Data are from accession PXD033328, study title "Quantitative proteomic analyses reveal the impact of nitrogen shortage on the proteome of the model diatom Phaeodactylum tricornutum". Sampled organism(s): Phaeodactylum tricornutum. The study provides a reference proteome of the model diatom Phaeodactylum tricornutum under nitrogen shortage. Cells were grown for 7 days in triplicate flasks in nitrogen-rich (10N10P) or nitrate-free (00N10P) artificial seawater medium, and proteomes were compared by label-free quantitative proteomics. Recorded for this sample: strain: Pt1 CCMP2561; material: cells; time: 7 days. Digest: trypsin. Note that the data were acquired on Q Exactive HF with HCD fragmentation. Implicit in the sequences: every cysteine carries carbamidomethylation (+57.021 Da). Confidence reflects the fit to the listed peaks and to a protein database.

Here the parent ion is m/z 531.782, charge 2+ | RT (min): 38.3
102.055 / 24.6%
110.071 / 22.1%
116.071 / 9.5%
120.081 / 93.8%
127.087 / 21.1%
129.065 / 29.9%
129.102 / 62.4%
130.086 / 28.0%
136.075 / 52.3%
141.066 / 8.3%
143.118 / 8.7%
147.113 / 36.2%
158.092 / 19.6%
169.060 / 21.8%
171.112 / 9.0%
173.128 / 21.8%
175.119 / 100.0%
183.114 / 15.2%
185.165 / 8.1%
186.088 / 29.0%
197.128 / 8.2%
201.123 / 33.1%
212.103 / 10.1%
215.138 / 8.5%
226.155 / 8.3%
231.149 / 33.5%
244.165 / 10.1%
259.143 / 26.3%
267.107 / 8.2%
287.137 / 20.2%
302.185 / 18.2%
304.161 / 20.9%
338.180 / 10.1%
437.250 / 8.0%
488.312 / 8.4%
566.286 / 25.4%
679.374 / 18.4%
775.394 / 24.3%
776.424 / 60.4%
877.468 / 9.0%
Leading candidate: GQTPLEYVR
Match confidence: 99%
Modified residues: none | Formula: C47H75N13O15 | Calculated monoisotopic mass: 1061.5506 Da | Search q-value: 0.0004 | Source protein: ANK_REP_REGION domain-containing protein (PTTT1_LOCUS20538, A0A8J9SV26) | Residues: 335-343 | Residues whose order the peaks leave open: G1-Q2, Y7-V8
Peaks accounted for:
175.119 → y1
437.250 → y3
566.286 → y4
679.374 → y5
776.424 → y6
877.468 → y7
186.088 → b2
287.137 → b3
169.060 → b2-17
158.092 → a2
259.143 → a3
102.055 → E immonium
136.075 → Y immonium